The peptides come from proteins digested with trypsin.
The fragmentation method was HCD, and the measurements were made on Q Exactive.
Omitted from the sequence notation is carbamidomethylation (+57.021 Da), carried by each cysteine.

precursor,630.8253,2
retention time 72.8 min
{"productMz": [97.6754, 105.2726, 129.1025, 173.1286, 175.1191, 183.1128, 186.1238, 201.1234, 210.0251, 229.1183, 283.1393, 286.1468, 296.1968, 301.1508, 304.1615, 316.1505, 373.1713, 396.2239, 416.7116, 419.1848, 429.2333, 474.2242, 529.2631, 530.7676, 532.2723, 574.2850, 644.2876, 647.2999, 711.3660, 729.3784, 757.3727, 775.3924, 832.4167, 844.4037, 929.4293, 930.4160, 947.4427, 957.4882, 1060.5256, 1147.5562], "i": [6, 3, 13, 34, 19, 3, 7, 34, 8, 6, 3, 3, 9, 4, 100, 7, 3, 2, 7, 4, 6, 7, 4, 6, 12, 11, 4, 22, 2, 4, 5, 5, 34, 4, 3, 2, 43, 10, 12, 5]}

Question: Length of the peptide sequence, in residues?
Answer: It has 11 residues.

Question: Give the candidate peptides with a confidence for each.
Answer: {"LSIDGKDLDER": "very high, 99%"}

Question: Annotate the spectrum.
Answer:
173.1286: a(2)+
175.1191: y(1)+
183.1128: b(2)-H2O+
186.1238: int GK
201.1234: b(2)+
229.1183: int ID
296.1968: b(3)-H2O+
301.1508: int DGK
304.1615: y(2)+
316.1505: int SID
373.1713: int SIDG
416.7116: y(7)++
419.1848: y(3)+
429.2333: b(4)+
474.2242: y(8)++
530.7676: y(9)++
532.2723: y(4)+
574.2850: y(10)++
647.2999: y(5)+
711.3660: b(7)-H2O+
729.3784: b(7)+
775.3924: y(6)+
832.4167: y(7)+
929.4293: y(8)-H2O+
930.4160: y(8)-NH3+
947.4427: y(8)+
957.4882: b(9)+
1060.5256: y(9)+
1147.5562: y(10)+